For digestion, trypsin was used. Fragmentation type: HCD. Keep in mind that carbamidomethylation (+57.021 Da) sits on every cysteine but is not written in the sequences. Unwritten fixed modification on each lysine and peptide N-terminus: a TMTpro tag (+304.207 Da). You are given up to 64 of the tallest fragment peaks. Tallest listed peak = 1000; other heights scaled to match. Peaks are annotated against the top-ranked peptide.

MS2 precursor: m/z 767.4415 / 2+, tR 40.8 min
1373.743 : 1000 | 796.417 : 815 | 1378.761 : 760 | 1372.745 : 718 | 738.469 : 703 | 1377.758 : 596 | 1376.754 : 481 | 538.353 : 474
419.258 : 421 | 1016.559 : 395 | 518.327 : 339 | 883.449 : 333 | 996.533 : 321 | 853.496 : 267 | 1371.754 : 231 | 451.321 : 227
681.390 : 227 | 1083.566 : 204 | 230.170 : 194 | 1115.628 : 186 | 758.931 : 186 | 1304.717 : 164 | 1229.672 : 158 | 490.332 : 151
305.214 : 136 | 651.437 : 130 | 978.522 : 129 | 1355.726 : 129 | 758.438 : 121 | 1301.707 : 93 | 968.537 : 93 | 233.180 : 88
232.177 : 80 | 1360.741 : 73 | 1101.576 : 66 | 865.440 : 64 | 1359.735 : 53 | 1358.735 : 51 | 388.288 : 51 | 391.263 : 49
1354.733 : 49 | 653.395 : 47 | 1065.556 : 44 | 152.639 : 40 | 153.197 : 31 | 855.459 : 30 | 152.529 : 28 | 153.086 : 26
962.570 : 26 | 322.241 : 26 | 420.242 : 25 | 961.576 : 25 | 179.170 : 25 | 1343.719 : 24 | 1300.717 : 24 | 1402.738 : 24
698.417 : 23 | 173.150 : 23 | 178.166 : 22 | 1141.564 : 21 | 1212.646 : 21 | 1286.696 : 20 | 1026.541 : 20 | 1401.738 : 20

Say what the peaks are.
b4 = 796.417 | y4 = 738.469 | y2 = 538.353 | b1 = 419.258 | y6 = 1016.559 | b2 = 518.327 | b5 = 883.449 | b6 = 996.533 | y5 = 853.496 | y1 = 451.321 | b3 = 681.390 | b7 = 1083.566 | y7 = 1115.628 | parent-NH3²⁺ = 758.931 | a2 = 490.332 | tag ion = 305.214 | y3 = 651.437 | b6-H2O = 978.522 | parent-H2O²⁺ = 758.438 | a6 = 968.537 | b5-H2O = 865.440 | a1 = 391.263 | a3 = 653.395 | b7-H2O = 1065.556 | a5 = 855.459

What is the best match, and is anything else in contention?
{"NVYDSISK": 0.99}

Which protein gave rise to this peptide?
Plasma membrane calcium-transporting ATPase 2 (Atp2b2, Q9R0K7), residues 825 to 832 (not unique: other genes encoding it, 3).

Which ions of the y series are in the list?
y1, y2, y3, y4, y5, y6 and y7.

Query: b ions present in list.
b1, b2, b3, b4, b5, b6 and b7.

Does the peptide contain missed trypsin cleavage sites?
No.